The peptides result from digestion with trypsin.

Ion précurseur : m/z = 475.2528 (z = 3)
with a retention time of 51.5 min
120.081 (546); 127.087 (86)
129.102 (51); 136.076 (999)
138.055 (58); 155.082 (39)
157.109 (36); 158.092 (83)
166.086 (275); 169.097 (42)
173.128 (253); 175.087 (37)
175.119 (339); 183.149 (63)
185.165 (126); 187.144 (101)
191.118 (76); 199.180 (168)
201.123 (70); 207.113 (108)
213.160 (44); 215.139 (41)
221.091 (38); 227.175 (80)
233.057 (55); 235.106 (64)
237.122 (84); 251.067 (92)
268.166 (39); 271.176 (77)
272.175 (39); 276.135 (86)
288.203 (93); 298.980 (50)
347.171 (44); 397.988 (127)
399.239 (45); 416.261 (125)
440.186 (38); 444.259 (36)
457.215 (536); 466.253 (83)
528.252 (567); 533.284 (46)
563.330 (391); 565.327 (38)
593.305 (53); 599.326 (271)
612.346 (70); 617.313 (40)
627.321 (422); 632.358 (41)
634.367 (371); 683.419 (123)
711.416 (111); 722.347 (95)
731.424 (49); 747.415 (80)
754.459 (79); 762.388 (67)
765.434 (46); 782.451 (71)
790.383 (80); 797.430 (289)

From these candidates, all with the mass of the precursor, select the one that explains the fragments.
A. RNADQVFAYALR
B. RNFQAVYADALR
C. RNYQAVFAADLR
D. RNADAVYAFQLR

The peptide is RNADAVYAFQLR (D). The matched b and y ions number 3 for A, 3 for B, 2 for C and 10 for D.

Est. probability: 0.99
Peak assignments: 120.08 (Imm-F); 136.08 (Imm-Y); 157.11 (y1-H2O); 158.09 (y1-NH3); 175.12 (y1); 207.11 (internal YA-CO); 235.11 (internal YA); 271.18 (y2-NH3); 276.14 (internal FQ); 288.20 (y2); 347.17 (internal AFQ); 399.24 (y3-NH3); 416.26 (y3); 440.19 (b4-NH3); 457.22 (b4); 528.25 (b5); 563.33 (y4); 599.33 (a6); 627.32 (b6); 634.37 (y5); 762.39 (a7); 790.38 (b7); 797.43 (y6)